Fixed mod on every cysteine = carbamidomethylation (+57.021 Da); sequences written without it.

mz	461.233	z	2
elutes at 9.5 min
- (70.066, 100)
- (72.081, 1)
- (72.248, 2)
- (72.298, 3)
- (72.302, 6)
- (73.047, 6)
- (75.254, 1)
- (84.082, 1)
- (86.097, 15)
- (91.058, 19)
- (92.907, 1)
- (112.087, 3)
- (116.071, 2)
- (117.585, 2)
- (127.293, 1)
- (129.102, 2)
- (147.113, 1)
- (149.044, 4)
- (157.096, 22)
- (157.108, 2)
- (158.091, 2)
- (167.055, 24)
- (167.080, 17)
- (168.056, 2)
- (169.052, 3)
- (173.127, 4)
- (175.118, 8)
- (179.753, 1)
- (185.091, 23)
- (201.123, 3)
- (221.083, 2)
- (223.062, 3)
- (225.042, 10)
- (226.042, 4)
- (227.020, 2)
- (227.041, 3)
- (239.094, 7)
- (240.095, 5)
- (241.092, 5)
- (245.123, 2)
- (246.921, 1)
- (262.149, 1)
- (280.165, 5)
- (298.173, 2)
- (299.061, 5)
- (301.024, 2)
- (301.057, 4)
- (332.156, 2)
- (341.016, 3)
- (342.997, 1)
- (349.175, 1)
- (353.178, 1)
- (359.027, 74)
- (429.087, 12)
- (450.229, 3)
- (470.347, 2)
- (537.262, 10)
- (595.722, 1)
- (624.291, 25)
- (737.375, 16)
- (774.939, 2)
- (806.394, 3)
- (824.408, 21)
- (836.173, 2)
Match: PSLSSTSSR (prob. 0.99)
Modifications: none
Bond coverage: 7 of 8
Species: Nitrospira moscoviensis
Precursor neutral mass: 920.451 Da
Stretches of unproven order: T6-S7
Assignments: 70.066 = immonium P; 86.097 = immonium L/I; 112.087 = immonium R-NH3; 157.096 = a2+; 157.108 = y1-H2O+; 158.091 = y1-NH3+; 167.080 = b2-H2O+; 173.127 = internal SL-CO; 175.118 = y1+; 185.091 = b2+; 201.123 = internal SL; 245.123 = y2-NH3+; 262.149 = y2+; 280.165 = b3-H2O+; 298.173 = b3+; 332.156 = y3-NH3+; 450.229 = y4+; 537.262 = y5+; 624.291 = y6+; 737.375 = y7+; 806.394 = y8-H2O+; 824.408 = y8+

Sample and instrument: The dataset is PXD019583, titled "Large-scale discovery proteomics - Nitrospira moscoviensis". The sample is from Nitrospira moscoviensis. Digest: trypsin. Measured on Q Exactive.